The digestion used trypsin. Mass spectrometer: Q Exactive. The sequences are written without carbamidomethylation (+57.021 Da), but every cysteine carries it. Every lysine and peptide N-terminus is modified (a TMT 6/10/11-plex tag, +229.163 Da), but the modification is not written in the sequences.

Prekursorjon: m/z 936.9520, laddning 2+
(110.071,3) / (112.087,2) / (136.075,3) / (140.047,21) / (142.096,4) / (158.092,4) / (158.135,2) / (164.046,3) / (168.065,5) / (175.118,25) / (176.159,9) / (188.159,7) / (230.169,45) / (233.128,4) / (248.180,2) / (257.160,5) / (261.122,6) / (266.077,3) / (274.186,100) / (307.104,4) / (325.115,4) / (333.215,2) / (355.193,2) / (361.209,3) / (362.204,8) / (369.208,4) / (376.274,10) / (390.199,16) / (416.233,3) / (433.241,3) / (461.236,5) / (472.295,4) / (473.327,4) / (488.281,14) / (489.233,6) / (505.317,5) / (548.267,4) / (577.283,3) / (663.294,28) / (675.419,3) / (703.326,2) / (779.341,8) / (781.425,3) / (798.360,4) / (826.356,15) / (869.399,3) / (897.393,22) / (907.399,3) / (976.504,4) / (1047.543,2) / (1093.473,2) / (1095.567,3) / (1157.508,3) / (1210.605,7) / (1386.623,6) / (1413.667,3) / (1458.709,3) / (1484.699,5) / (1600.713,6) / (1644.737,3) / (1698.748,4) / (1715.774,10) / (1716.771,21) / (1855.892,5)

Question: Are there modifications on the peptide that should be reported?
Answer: No modifications to list.

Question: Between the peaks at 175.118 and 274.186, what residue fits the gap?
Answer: Taking the difference yields 99.068, in agreement with valine (V), residue mass 99.068.

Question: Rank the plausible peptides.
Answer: CASDYAPYIDVDVR
Conf.: 0.99

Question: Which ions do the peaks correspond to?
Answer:
immonium R-NH3: 112.087
immonium Y: 136.075
y1-NH3: 158.092
y1: 175.118
whole tag: 230.169
PY-CO internal: 233.128
y2-NH3: 257.160
PY internal: 261.122
y2: 274.186
a1: 362.204
b1: 390.199
a2: 433.241
b2: 461.236
y4: 488.281
PYID internal: 489.233
b3: 548.267
b4: 663.294
PYIDVD internal: 703.326
a5: 798.360
b5: 826.356
a6: 869.399
b6: 897.393
y8: 976.504
y9: 1047.543
b8: 1157.508
y10: 1210.605
b11: 1484.699